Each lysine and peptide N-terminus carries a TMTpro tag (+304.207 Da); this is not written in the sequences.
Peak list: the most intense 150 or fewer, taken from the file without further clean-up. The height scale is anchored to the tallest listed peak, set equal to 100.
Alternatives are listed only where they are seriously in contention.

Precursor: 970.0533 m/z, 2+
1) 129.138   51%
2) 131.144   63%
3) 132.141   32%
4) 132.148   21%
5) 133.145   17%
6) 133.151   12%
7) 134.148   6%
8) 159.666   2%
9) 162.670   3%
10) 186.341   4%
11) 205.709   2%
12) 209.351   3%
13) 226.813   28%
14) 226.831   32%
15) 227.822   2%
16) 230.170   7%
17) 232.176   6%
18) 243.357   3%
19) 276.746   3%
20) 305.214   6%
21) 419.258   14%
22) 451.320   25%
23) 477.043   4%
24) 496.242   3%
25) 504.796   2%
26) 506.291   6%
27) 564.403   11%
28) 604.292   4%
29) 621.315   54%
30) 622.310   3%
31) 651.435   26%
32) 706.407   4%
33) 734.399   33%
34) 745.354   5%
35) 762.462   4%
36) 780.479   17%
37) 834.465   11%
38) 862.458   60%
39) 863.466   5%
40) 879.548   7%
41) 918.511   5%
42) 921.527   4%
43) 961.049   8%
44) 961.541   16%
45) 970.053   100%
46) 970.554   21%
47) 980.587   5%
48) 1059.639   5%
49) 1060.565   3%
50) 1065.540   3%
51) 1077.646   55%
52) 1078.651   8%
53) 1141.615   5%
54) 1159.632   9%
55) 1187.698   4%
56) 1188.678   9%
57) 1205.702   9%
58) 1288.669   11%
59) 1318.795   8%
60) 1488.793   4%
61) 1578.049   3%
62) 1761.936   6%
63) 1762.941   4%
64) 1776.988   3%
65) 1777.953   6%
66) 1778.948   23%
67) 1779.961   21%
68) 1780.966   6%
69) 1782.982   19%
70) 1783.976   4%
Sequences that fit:
1. NSDIQPTVESLK - secure
Modified residues: only the fixed ones; Formula: C72[13C]14H145N17[15N]4O28; Precursor mass error: +0.1 ppm; Matched intensity: 78%
Peak labels: {"129.138": "reporter ion", "131.144": "reporter ion", "132.141": "reporter ion", "132.148": "reporter ion", "133.145": "reporter ion", "133.151": "reporter ion", "134.148": "reporter ion", "305.214": "intact tag", "419.258": "b(1)", "451.320": "y(1)", "506.291": "b(2)", "564.403": "y(2)", "604.292": "b(3)-NH3", "621.315": "b(3)", "651.435": "y(3)", "706.407": "a(4)", "734.399": "b(4)", "762.462": "y(4)-H2O", "780.479": "y(4)", "834.465": "a(5)", "862.458": "b(5)", "863.466": "b(5) M+1", "879.548": "y(5)", "961.049": "prec-H2O(2+)", "961.541": "prec-NH3(2+)", "970.053": "prec(2+)", "970.554": "prec(2+) M+1", "980.587": "y(6)", "1059.639": "y(7)-H2O", "1060.565": "b(7)", "1077.646": "y(7)", "1078.651": "y(7) M+1", "1141.615": "b(8)-H2O", "1159.632": "b(8)", "1187.698": "y(8)-H2O", "1188.678": "y(8)-NH3", "1205.702": "y(8)", "1288.669": "b(9)", "1318.795": "y(9)", "1488.793": "b(11)"}

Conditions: Proteins were subjected to digestion with trypsin. MS instrument: Orbitrap Fusion Lumos.